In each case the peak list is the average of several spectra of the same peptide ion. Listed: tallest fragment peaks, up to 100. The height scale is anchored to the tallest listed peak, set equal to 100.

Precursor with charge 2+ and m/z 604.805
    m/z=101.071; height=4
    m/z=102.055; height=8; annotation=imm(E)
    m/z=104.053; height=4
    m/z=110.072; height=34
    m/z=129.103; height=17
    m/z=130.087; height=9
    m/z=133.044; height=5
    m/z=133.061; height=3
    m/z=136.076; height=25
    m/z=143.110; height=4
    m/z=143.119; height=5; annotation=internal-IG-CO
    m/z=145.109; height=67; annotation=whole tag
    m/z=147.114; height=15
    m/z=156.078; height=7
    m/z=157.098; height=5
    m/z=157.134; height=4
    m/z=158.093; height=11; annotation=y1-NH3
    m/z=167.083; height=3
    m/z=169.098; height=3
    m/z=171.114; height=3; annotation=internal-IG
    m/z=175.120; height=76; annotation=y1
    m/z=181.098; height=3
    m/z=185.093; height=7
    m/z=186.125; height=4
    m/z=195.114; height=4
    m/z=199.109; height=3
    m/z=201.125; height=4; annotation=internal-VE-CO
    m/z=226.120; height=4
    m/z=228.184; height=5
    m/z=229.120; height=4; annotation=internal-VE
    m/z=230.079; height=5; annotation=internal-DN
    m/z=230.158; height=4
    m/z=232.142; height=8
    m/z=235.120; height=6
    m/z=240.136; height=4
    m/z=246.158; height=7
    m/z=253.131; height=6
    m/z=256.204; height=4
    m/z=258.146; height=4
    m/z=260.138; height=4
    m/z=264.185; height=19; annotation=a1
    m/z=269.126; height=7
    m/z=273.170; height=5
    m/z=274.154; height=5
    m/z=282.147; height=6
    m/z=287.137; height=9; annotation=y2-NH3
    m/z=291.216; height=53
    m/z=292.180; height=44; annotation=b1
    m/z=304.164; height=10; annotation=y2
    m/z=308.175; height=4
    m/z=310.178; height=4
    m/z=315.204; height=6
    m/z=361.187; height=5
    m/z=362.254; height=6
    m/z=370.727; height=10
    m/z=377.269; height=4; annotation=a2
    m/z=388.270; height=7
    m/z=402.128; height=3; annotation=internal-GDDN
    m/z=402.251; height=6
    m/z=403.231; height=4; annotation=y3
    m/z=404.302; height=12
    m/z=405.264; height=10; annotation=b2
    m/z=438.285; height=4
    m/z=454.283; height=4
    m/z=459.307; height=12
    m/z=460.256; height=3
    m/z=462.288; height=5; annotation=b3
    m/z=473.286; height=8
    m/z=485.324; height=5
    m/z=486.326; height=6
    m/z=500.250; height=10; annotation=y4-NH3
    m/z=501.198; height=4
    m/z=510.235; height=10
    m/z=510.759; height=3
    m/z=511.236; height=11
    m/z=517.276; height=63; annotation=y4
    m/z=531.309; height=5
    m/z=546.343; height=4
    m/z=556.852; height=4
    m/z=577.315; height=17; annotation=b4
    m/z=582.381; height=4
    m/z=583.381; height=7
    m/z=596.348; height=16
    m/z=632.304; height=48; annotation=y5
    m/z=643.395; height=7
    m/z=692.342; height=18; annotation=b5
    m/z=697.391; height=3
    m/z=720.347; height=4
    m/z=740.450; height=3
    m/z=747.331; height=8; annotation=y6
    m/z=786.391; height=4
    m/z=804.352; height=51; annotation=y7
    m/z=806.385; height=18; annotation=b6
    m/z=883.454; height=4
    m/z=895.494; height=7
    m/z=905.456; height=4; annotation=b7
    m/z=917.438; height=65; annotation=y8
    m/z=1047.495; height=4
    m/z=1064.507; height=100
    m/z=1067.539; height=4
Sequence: [+144.1021]-FIGDDNVER
Confidence: near certain, 99%
Not ruled out: -
Explained intensity: 50%

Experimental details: The origin of the sample is Plasmodium falciparum. Fragmentation: HCD.